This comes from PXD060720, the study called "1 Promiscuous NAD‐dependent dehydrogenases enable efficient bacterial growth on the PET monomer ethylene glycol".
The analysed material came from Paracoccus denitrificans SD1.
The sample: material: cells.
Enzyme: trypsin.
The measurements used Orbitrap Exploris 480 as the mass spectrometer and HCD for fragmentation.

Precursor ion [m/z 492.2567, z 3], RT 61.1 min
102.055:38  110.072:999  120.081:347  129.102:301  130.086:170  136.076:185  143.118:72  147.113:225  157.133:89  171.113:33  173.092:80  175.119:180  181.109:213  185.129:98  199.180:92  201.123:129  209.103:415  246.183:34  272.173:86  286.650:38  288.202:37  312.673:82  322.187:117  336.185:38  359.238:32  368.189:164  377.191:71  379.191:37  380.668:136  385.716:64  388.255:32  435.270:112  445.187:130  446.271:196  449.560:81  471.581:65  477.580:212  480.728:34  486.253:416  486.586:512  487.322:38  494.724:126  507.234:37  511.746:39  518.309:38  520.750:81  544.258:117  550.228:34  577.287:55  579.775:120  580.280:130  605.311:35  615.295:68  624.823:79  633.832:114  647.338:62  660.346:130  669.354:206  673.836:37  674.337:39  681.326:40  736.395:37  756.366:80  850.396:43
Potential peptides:
1) HALITADEVVAAVK + a calcium ion in place of two protons (+37.947 Da) (site open) (90%)
From protein: Pyruvate dehydrogenase E1 component subunit beta (Pden_3891, A1B8W3) | Location: 438-451 | Organism: Paracoccus denitrificans | Observed mass: 1473.748 Da
Peak assignments:
- imm. H, 110.072
- y1-H2O, 129.102
- y1-NH3, 130.086
- int. VA-CO, 143.118
- y1, 147.113
- int. AL-CO, 157.133
- int. VA, 171.113
- int. TA, 173.092
- a2, 181.109
- int. AL, 185.129
- b2, 209.103
- y2, 246.183
- b3, 322.187
- y7-H2O++, 368.189
- y7++, 377.191
- y4, 388.255
- b4, 435.270
- b8++, 445.187
- parent-H2O+++, 486.253
- parent-NH3+++, 486.586
- y5, 487.322
- b9++, 494.724
- y10-H2O++, 511.746
- b5-H2O, 518.309
- y10++, 520.750
- b10++, 544.258
- y11++, 577.287
- b11++, 579.775
- b11++ isotope, 580.280
- b12++, 615.295
- y12-H2O++, 624.823
- y12++, 633.832
- y13-H2O++, 660.346
- y13++, 669.354
- y8-H2O, 850.396